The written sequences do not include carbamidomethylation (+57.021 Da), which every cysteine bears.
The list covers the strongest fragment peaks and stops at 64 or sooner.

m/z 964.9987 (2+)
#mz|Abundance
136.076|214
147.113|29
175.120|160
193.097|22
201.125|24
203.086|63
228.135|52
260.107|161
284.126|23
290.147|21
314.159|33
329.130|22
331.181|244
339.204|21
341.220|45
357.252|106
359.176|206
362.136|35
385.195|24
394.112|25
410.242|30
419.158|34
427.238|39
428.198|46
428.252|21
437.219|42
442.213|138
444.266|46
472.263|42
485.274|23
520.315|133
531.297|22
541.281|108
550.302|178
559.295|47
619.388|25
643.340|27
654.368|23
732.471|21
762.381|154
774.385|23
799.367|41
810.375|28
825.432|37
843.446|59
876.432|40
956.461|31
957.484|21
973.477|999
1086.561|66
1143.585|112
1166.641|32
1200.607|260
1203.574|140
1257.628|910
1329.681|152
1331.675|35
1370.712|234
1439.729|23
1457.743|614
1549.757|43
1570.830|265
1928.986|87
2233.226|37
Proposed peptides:
#1 MAGVISLGGGIPNPDLFDR | 99%
Elemental formula: C85H137N23O26S | Precursor error: +0.1 ppm | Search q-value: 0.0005 | Neutral mass: 1927.983 Da | Residues whose order the peaks leave open: M1-A2, P14-D15
Annotated peaks: 175.12: y(1)+, 201.13: internal-IS, 203.09: b(2)+, 228.14: internal-AGV, 260.11: b(3)+, 290.15: y(2)+, 331.18: a(4)+, 341.22: internal-AGVI, 359.18: b(4)+, 437.22: y(3)+, 444.27: a(5)+, 472.26: b(5)+, 531.30: a(6)+, 541.28: b(6)-H2O+, 550.30: y(4)+, 559.30: b(6)+, 654.37: b(7)-H2O+, 762.38: y(6)+, 825.43: b(10)-H2O+, 843.45: b(10)+, 876.43: y(7)+, 973.48: y(8)+, 1086.56: y(9)+, 1143.59: y(10)+, 1200.61: y(11)+, 1257.63: y(12)+, 1370.71: y(13)+, 1439.73: y(14)-H2O+, 1457.74: y(14)+, 1570.83: y(15)+, 1928.99: precursor+

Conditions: Species: Enterobacter cloacae. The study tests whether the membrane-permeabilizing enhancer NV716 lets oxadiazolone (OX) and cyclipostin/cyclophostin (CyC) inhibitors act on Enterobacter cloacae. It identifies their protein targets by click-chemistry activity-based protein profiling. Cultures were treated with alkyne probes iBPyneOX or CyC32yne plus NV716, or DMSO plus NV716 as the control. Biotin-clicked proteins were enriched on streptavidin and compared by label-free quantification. Conditions of this sample: strain: ATCC 23355; material: cell lysate; extract: streptavidin enrichment of click-labelled proteins. The digesting enzyme was trypsin. The instrument in this experiment was Q Exactive Plus. Peaks come from MaxQuant's processed lists, in which most multiply charged fragments are given as 1+.